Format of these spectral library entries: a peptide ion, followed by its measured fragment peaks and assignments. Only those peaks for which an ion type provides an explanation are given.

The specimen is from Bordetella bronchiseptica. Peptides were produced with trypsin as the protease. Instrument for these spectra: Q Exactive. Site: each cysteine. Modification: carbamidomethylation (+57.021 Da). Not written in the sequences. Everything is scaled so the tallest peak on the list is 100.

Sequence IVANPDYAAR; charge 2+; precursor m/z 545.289
112.087 10 R-NH3 immonium
136.076 13 Y immonium
158.093 11 y1-NH3
171.113 8 int VA
175.119 46 y1
185.165 100 a2
186.087 13 int AN
213.087 8 int PD
213.160 45 b2
284.197 7 b3
317.193 8 y3
376.149 7 int PDY
480.258 43 y4
692.337 53 y6
806.378 16 y7
877.418 62 y8
976.488 9 y9
Estimated probability: 0.99